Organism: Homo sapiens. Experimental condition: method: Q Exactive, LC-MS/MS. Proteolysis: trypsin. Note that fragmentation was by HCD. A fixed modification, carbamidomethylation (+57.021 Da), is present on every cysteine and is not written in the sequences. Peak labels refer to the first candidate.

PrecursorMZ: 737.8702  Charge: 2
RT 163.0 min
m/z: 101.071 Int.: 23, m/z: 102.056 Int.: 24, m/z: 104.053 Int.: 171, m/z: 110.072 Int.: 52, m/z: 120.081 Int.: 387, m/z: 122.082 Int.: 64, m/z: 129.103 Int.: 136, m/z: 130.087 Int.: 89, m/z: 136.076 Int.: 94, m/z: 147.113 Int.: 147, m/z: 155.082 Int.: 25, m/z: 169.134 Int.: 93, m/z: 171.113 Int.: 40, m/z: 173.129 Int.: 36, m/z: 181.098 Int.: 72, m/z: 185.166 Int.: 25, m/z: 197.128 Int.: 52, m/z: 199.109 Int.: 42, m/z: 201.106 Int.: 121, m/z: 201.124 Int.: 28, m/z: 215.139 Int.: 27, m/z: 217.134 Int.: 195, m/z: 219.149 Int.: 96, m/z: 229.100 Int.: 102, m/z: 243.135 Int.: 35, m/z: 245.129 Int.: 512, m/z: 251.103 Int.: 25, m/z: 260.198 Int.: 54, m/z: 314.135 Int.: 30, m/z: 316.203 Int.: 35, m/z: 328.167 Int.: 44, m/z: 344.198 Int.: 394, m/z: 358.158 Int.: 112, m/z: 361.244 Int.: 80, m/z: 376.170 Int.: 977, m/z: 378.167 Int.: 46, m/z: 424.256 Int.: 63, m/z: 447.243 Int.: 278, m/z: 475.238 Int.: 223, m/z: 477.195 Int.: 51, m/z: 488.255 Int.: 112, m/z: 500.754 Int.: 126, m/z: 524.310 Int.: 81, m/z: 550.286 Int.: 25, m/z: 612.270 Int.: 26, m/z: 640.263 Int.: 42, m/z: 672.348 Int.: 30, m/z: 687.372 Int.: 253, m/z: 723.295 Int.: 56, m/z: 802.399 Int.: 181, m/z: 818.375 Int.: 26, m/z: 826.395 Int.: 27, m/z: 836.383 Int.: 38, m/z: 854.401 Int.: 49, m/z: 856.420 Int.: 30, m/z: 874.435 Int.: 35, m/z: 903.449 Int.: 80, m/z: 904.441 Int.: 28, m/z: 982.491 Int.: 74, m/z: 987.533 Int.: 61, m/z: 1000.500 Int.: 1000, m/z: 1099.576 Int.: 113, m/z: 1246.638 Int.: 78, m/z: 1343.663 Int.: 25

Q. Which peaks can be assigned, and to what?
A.
ion	m/z
y1	147.113
y2	260.198
y3	361.244
y4	524.310
y5	687.372
y6	802.399
y7	903.449
y8	1000.500
y8(2+)	500.754
y9	1099.576
y9(2+)	550.286
y10	1246.638
y11(2+)	672.348
b2	229.100
b3	376.170
b4	475.238
y1-18	129.103
y1-17	130.087
y8-18	982.491
b3-18	358.158
a2	201.106
a4	447.243
int(VP-28)	169.134
int(PT-28)	171.113
int(PT-18)	181.098
int(VP)	197.128
int(PT)	199.109
int(TL)	215.139
int(PF-28)	217.134
int(PF)	245.129
int(PTN[Deamidated])	314.135
int(PFV)	344.198
int(PTN[Deamidated]Y)	477.195
int(PTN[Deamidated]YY)	640.263
immonium M	104.053
immonium F	120.081
immonium Y	136.076

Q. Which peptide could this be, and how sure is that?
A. MPFVPTN[Deamidated]YYTLK - near certain, 99%

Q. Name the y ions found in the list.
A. y1, y2, y3, y4, y5, y6, y7, y8, y9, y10 and y11.

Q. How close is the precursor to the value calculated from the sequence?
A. The error is +3.0 ppm, given a calculated m/z of 737.8680.

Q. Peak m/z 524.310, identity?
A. The m/z 524.310 peak is y4, meaning the last 4 residues (YTLK), charge 1+.

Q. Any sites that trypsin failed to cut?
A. No, none.